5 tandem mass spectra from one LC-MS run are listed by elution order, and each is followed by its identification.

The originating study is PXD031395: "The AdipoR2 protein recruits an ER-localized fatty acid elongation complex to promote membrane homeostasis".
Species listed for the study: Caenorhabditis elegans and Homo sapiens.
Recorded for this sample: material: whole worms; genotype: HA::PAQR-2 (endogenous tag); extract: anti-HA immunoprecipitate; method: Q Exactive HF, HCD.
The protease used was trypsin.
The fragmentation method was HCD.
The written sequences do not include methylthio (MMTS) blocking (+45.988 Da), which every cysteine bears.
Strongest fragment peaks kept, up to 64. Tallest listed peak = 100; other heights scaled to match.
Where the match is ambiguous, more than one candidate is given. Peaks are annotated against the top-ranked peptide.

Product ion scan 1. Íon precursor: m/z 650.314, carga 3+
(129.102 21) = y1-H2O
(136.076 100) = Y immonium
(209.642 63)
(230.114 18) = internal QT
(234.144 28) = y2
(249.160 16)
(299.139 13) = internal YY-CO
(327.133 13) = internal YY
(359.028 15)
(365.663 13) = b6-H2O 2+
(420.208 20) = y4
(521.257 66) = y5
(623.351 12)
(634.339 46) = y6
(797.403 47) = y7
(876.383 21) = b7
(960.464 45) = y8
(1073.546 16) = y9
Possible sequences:
1. M(+15.99)KENQTQIYYITGESK (fairly high, 90%)
Calculated mass: 1947.9248 Da
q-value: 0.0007
Protein's organism: Caenorhabditis elegans

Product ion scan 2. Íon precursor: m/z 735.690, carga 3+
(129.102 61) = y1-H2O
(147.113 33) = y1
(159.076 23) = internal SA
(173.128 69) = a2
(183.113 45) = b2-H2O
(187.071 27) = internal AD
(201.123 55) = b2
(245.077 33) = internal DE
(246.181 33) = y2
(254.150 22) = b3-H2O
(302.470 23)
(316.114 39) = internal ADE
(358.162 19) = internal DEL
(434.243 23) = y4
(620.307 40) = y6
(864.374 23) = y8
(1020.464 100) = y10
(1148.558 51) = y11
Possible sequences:
1. LSADEADELLKGVEDGEGMVK (fairly high, 90%)
Calculated mass: 2204.0518 Da
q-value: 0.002
Protein's organism: Caenorhabditis elegans

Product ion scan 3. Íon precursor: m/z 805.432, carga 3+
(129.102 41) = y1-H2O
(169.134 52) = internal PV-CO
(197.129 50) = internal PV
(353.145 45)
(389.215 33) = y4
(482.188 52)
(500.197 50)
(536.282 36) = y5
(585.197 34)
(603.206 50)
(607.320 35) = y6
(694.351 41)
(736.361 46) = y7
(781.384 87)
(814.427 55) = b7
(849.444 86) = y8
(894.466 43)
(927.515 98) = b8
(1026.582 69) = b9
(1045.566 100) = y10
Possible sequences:
1. KVTLEDQIVQTNPVLEAFGNAK (fairly high, 90%)
Calculated mass: 2413.2853 Da
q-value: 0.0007

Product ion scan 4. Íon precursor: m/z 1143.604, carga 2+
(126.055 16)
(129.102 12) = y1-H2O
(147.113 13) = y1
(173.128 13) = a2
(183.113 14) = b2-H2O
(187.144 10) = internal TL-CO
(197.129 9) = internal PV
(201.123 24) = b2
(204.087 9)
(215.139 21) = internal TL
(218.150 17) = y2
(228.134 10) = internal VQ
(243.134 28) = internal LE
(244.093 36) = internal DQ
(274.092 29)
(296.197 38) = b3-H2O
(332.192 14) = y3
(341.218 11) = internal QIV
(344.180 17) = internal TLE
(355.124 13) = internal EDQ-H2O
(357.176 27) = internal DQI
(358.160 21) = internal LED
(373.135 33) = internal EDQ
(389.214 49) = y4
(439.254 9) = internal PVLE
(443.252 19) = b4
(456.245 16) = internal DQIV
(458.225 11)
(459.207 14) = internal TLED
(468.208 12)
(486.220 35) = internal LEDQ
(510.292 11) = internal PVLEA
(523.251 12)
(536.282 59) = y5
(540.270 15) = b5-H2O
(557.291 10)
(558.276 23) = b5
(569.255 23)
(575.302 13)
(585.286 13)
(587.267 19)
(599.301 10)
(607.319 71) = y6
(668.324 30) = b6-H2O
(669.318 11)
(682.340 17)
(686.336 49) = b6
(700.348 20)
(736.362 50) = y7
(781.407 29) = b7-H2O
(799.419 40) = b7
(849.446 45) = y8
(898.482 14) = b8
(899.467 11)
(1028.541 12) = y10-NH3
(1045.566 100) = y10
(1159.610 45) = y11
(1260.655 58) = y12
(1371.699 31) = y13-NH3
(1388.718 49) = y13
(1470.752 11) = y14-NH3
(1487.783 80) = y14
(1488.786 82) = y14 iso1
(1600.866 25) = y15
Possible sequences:
1. VTLEDQIVQTNPVLEAFGNAK (high, 99%)
Calculated mass: 2285.1903 Da
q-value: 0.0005

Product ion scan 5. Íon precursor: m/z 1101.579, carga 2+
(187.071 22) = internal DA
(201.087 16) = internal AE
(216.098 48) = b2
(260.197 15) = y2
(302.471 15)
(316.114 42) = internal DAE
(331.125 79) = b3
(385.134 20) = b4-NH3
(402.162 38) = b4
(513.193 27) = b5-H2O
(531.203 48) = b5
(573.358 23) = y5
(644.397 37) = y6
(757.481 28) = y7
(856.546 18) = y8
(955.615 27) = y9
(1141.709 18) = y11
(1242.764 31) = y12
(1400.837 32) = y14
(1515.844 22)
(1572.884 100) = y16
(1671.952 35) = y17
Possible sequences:
1. SQDAEVGDGTTSVVVLAAEILK (high, 99%)
Calculated mass: 2201.1427 Da
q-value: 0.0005
Protein's organism: Caenorhabditis elegans